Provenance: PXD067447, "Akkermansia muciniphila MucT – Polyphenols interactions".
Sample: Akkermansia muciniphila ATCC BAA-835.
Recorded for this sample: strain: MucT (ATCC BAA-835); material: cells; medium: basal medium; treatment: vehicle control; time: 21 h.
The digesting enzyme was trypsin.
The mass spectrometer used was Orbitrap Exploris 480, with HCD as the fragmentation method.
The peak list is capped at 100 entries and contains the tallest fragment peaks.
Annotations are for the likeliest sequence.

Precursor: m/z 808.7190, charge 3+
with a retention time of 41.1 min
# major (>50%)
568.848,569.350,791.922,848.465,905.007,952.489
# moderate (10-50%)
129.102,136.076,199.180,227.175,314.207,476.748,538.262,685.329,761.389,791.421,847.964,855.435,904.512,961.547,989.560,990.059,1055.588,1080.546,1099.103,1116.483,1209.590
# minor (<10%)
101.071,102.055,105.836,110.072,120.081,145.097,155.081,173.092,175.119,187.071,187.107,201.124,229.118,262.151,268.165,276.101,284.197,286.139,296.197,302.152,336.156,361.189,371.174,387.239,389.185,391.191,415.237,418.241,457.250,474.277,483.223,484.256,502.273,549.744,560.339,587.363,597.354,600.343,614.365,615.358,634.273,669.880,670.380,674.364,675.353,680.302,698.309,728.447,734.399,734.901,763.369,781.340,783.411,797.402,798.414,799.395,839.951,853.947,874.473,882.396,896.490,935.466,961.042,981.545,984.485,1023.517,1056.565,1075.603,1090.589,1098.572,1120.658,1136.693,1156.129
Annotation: y1+ +R (175.12) | y2+ +S (262.15) | y3+ +E (391.19) | y4+ +F (538.26) | y5+ +F (685.33) | y6+ +L (798.41) | y7+ +G (855.44) | y8+ +P (952.49) | y8++ (476.75) | y9+ +A (1023.52) | y10+ +G (1080.55) | y11+ +E (1209.59) | b2+ +TA (173.09) | b3+ +Y (336.16) | b4+ +F (483.22) | b6+ +NT (698.31) | b10+ (1116.48) | y8-NH3+ (935.47) | b2-H2O+ (155.08) | b6-H2O+ (680.30) | b8-H2O+ (882.40) | a2+ (145.10) | internal PGL (268.17) | internal VEG (286.14) | E immonium (102.06) | F immonium (120.08) | Y immonium (136.08)
Potential peptides: {"TAYFNTTTTDVEGAPGLFFESR": "99%"}
Elemental formula: C109H158N26O37
Precursor error: +2.9 ppm
Share of listed intensity explained: 30%
Bond coverage: 16 of 21
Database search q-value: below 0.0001
Source protein: Prepilin-type N-terminal cleavage/methylation domain-containing protein (Amuc_0745, B2UQ46)
Species: Akkermansia muciniphila
Observed mass: 2423.135 Da
Residues whose order the peaks leave open: T1-A2, N5-T6, T7-D10
Further peaks fit a co-eluting peptide: LLSMGLLINESDPVAVRGPLATR/3 at m/z 808.12, with b2+ (227.18) | b3+ (314.21) | b5+ (502.27) | y6+ (614.37) | y11+ (1136.69)